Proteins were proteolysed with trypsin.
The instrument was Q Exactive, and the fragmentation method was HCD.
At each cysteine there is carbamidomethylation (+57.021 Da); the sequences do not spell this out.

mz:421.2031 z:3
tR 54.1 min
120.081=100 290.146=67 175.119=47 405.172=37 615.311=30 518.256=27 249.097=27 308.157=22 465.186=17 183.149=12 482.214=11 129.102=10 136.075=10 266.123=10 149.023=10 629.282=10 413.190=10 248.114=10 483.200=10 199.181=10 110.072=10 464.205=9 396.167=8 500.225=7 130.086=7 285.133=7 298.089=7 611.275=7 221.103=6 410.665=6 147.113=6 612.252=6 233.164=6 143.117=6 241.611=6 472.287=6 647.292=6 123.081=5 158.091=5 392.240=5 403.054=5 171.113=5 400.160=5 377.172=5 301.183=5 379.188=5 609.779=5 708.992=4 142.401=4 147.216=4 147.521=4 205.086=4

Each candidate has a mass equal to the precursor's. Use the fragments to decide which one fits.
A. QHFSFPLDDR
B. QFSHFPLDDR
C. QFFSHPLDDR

Pick A, QHFSFPLDDR.

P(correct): 0.99
Peak identities: 175.119 [y1]; 290.146 [y2]; 405.172 [y3]; 518.256 [y4]; 615.311 [y5]; 308.157 [y5(2+)]; 266.123 [b2]; 413.190 [b3]; 500.225 [b4]; 647.292 [b5]; 158.091 [y1-17]; 248.114 [b2-18]; 249.097 [b2-17]; 396.167 [b3-17]; 482.214 [b4-18]; 483.200 [b4-17]; 241.611 [b4-18(2+)]; 629.282 [b5-18]; 285.133 [internal-HF]; 110.072 [imm H]; 120.081 [imm F]